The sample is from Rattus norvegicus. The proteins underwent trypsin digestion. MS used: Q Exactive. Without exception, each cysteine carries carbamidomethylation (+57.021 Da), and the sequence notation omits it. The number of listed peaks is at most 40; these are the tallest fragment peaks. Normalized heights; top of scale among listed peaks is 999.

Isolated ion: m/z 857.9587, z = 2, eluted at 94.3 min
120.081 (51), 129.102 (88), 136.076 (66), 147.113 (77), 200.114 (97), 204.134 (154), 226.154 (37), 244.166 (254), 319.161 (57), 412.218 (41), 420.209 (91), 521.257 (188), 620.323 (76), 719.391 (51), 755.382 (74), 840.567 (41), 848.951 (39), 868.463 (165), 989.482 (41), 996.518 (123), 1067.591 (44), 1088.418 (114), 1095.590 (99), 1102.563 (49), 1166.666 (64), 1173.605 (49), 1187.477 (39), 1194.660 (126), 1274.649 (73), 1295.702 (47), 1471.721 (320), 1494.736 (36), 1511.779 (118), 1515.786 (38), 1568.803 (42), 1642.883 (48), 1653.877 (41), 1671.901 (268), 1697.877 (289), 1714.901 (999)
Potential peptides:
#1 [+43.0058]-RPNSGSLIQVVTTDGK, 80%
Annotation: 129.102 is y(1)-H2O, 147.113 is y(1), 200.114 is b(1), 204.134 is y(2), 319.161 is y(3), 420.209 is y(4), 521.257 is y(5), 620.323 is y(6), 719.391 is y(7), 755.382 is b(7), 848.951 is precursor-H2O^2, 868.463 is b(8), 996.518 is b(9), 1067.591 is a(10), 1095.590 is b(10), 1166.666 is a(11), 1194.660 is b(11), 1295.702 is b(12), 1511.779 is b(14), 1515.786 is y(15), 1568.803 is b(15), 1714.901 is precursor